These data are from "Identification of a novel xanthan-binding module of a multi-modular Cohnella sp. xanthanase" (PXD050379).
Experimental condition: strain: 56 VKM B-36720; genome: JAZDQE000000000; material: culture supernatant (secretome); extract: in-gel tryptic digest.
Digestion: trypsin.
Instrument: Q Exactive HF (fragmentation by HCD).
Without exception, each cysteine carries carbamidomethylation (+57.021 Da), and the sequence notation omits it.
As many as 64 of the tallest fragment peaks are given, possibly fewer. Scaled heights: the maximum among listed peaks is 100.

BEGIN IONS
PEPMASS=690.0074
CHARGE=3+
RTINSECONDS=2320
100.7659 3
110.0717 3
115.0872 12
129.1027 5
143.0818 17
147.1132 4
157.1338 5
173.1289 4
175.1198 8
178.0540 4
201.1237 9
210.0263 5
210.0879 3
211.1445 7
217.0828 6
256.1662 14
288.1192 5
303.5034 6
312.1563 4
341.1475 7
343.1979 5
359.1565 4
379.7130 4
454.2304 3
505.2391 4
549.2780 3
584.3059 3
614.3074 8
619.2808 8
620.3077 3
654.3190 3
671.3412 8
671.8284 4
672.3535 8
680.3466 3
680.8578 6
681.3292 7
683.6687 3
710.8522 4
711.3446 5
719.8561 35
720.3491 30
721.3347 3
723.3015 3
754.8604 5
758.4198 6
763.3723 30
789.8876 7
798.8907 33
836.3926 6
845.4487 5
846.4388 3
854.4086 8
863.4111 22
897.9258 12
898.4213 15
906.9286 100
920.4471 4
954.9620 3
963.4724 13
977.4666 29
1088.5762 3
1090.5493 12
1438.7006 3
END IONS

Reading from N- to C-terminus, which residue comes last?
R = arginine.

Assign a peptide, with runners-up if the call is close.
* AAISEASPNHLGSLTNSNER | 0.99

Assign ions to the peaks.
m/z 110.0717: H immonium
m/z 115.0872: a2
m/z 143.0818: b2
m/z 173.1289: internal-IS-CO
m/z 175.1198: y1
m/z 201.1237: internal-IS
m/z 217.0828: internal-SE
m/z 256.1662: b3
m/z 288.1192: internal-SEA
m/z 343.1979: b4
m/z 454.2304: b5-H2O
m/z 505.2391: y4
m/z 614.3074: y11^2+
m/z 619.2808: y5
m/z 710.8522: y13-H2O^2+
m/z 711.3446: y13-NH3^2+
m/z 719.8561: y13^2+
m/z 754.8604: y14-NH3^2+
m/z 763.3723: y14^2+
m/z 789.8876: y15-H2O^2+
m/z 798.8907: y15^2+
m/z 854.4086: y16-H2O^2+
m/z 863.4111: y16^2+
m/z 897.9258: y17-H2O^2+
m/z 898.4213: y17-NH3^2+
m/z 906.9286: y17^2+
m/z 920.4471: y8
m/z 954.9620: y18-NH3^2+
m/z 963.4724: y18^2+
m/z 977.4666: y9
m/z 1090.5493: y10
m/z 1438.7006: y13